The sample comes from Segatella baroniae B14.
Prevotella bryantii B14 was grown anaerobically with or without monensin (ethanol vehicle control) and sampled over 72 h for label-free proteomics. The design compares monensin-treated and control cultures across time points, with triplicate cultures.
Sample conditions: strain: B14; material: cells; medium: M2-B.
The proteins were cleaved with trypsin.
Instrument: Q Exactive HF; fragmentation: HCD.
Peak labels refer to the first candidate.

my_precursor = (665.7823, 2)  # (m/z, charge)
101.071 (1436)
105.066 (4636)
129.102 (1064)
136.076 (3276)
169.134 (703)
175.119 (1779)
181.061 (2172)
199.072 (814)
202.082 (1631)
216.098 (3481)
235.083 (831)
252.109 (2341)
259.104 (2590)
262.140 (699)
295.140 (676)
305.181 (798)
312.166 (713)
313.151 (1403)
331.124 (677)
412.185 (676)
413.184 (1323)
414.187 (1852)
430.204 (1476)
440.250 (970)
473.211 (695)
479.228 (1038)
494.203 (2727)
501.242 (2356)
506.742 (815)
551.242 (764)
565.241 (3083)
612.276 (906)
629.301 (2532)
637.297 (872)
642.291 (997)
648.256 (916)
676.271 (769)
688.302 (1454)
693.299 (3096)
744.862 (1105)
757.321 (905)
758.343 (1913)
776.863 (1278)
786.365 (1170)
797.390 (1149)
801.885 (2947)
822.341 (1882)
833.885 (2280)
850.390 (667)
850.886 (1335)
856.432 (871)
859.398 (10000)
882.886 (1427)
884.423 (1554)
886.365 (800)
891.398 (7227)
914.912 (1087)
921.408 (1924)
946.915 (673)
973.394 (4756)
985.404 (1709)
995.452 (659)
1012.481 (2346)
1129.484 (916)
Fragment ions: y3 at 305.181, y4 at 479.228, y5 at 642.291, y6 at 757.321, y7 at 886.365, y8 at 973.394, y10 at 1129.484, y10 2+ at 565.241, b2 at 202.082, b3 at 259.104, y1-H2O at 129.102, immonium Y at 136.076
Peptide: SNGVSEDYC[Propionamide]TGK (prob. 0.90)
Elemental formula: C53H83N15O23S
Theoretical neutral mass: 1329.5507 Da
Protein: Uronate isomerase (uxaC, D8DWI0)
Protein positions: 67-78
Organism: Segatella baroniae
Precursor neutral mass: 1329.550 Da
Order taken from the database: S1-N2, T10-K12